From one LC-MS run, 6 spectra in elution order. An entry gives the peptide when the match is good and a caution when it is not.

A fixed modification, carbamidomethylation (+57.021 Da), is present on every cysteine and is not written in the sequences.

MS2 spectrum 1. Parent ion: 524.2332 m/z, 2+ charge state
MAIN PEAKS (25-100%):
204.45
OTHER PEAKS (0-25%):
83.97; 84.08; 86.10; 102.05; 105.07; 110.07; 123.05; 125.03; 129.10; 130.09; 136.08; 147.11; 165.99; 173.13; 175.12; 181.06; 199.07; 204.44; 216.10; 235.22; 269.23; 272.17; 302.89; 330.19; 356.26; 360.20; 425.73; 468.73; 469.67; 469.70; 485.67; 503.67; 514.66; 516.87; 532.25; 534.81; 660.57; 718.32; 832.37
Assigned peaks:
175.12,y1
360.20,y3
532.25,y5
718.32,y6
832.37,y7
216.10,b2
199.07,b2-17
Assignment: SQNWGDGQR, 99%
Formula: C42H62N16O16; Precursor error: -1.1 ppm; Protein match: Trinucleotide repeat-containing gene 6C protein (Tnrc6c, Q3UHC0); Precursor neutral mass: 1046.452 Da

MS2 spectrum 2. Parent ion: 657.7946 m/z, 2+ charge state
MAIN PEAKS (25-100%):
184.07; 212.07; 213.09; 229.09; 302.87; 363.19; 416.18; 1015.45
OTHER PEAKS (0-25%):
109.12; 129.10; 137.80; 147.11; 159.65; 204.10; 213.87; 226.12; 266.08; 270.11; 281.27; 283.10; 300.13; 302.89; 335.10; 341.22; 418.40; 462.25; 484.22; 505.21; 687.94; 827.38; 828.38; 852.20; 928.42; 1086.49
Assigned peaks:
147.11,y1
363.19,y3
462.25,y4
827.38,y7
928.42,y8
1015.45,y9
1086.49,y10
229.09,b2
300.13,b3
129.10,y1-18
212.07,b2-17
283.10,b3-17
Assignment: NNASTSYDVTDK, 99%
Formula: C53H83N15O24; Precursor error: +0.8 ppm; Protein match: Large ribosomal subunit protein uL3-like (Rpl3l, E9PWZ3); Precursor neutral mass: 1313.575 Da

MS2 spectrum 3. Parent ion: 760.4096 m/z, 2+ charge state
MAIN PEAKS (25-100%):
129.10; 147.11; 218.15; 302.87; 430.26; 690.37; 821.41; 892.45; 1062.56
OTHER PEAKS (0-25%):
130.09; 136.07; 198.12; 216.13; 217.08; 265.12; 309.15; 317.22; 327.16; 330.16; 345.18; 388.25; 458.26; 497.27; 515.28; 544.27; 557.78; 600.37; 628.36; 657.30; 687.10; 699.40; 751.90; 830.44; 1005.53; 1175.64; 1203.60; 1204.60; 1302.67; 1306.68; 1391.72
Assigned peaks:
147.11,y1
218.15,y2
317.22,y3
388.25,y4
690.37,y8
821.41,y9
892.45,y10
1005.53,y11
1062.56,y12
1175.64,y13
1391.72,y15
216.13,b2
345.18,b3
458.26,b4
515.28,b5
628.36,b6
699.40,b7
830.44,b8
1203.60,b13
1302.67,b14
129.10,y1-18
130.09,y1-17
198.12,b2-18
327.16,b3-18
497.27,b5-18
557.78,b12-18^2
430.26,a4
600.37,a6
217.08,internal SE
330.16,internal SEI
1204.60,b13 M+1
Assignment: KSEIGIAMGSGTAVAK, 99%
Formula: C64H114N18O22S; Precursor error: -1.9 ppm; Protein match: Sarcoplasmic/endoplasmic reticulum calcium ATPase 2 (Atp2a2, O55143); Precursor neutral mass: 1518.805 Da

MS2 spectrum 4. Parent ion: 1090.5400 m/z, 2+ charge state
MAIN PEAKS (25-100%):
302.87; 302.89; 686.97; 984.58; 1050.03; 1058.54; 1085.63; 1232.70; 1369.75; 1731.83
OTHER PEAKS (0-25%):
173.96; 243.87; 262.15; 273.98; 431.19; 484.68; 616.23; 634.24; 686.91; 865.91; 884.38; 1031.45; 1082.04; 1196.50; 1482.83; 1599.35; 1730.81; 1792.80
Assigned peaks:
262.15,y2
984.58,y9
1085.63,y10
1232.70,y11
1369.75,y12
1482.83,y13
1196.50,b10
634.24,b6-64
884.38,b8-64
1031.45,b9-64
1730.81,b15-18
865.91,b15-18^2
1058.54,precursor-64^2
1082.04,precursor-17^2
Assignment: ESGYNM[Oxidation]IHFTPLQTLGLSR, 90%
Formula: C96H150N26O30S; Precursor error: -3.5 ppm; Protein match: Glycogen debranching enzyme (Agl, F8VPN4); Precursor neutral mass: 2179.065 Da

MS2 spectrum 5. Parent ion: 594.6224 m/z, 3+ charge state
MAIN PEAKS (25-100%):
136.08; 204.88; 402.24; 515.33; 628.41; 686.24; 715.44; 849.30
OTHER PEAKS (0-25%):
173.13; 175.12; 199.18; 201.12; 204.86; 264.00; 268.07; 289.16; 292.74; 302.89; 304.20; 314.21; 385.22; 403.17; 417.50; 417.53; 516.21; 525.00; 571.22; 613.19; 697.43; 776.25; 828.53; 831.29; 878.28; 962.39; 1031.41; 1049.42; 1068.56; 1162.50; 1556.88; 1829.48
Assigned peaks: nothing assigned
Assignment: no reliable match
Precursor neutral mass: 1780.845 Da

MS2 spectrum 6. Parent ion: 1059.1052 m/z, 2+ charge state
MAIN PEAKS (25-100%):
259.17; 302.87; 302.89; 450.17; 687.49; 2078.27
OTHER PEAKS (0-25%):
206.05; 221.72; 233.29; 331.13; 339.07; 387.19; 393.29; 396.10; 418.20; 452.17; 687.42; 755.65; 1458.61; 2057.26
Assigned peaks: nothing assigned
Assignment: none found
Precursor neutral mass: 2116.196 Da

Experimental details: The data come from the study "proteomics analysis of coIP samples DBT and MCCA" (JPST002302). The sample comes from Mus musculus. Experimental condition: genotype: wild type; treatment: anti-DBT antibody pull-down. The proteins underwent trypsin digestion. The mass spectrometer used was Q Exactive, with HCD as the fragmentation method.